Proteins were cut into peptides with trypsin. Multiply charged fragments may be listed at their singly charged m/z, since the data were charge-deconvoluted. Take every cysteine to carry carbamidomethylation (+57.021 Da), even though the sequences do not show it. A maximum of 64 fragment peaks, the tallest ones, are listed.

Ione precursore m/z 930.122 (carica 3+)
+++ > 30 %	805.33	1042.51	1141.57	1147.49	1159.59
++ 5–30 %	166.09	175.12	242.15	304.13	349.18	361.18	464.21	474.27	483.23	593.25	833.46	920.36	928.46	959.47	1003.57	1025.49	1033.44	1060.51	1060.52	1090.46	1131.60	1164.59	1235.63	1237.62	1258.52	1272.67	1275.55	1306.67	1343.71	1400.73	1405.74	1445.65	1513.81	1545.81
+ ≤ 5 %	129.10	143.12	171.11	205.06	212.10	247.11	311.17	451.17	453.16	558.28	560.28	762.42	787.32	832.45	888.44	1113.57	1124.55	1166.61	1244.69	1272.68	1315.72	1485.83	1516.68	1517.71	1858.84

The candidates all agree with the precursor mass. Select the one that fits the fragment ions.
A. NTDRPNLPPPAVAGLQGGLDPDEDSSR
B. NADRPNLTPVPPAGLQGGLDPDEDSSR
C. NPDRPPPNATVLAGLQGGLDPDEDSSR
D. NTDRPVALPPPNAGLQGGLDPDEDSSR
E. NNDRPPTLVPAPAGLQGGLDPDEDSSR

Option C. b and y ions with a match: 16 for A, 16 for B, 22 for C, 16 for D and 16 for E.

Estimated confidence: 99%
Marked peaks: 143.12 = internal GL-CO, 171.11 = internal GL, 175.12 = y1, 212.10 = b2, 242.15 = internal LQ, 349.18 = y3, 464.21 = y4, 483.23 = b4, 593.25 = y5, 787.32 = y7-H2O, 805.33 = y7, 888.44 = b8, 920.36 = y8, 959.47 = b9, 1033.44 = y9, 1042.51 = b10-H2O, 1060.52 = b10, 1090.46 = y10, 1141.57 = b11-H2O, 1147.49 = y11, 1159.59 = b11, 1258.52 = y12-NH3, 1272.67 = b12, 1275.55 = y12, 1315.72 = a13, 1343.71 = b13, 1400.73 = b14, 1445.65 = y14, 1513.81 = b15, 1516.68 = y15